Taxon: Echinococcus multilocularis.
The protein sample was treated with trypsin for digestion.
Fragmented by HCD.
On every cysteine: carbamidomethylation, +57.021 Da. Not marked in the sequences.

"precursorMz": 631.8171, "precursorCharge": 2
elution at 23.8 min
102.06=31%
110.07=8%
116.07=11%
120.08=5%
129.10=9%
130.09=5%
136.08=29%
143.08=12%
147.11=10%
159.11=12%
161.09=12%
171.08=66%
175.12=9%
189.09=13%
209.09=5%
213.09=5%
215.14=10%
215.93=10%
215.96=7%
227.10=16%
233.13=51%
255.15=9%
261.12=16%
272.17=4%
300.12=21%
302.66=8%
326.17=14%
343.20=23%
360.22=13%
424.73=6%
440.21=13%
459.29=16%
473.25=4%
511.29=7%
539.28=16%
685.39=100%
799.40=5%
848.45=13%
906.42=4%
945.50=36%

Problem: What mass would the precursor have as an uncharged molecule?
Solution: Using (m/z − 1.00728) × 2, the mass is 1261.620 Da.

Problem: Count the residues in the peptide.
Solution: A total of 11 residues.

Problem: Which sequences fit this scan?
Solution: STEPYPEVNVK (firm)

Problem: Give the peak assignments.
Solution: 685.39 [y(6)], 171.08 [b(2)-18], 233.13 [int. PY-28], 945.50 [y(8)], 102.06 [E immonium], 136.08 [Y immonium], 343.20 [y(6)^2], 300.12 [b(3)-18], 227.10 [int. EP], 459.29 [y(4)], 261.12 [int. PY], 539.28 [int. PEVNV], 326.17 [int. PEV], 360.22 [y(3)], 189.09 [b(2)], 440.21 [int. PEVN], 848.45 [y(7)], 161.09 [a(2)], 147.11 [y(1)], 129.10 [y(1)-18], 424.73 [y(7)^2], 130.09 [y(1)-17], 209.09 [int. EP-18], 473.25 [y(8)^2]

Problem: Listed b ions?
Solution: b2.

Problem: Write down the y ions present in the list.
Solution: y1, y3, y4, y6, y7 and y8.

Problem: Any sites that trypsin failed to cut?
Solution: Missed cleavages: none.

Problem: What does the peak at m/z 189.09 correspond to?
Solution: That peak, m/z 189.09, is b(2): the first 2 residues (ST), charge 1+.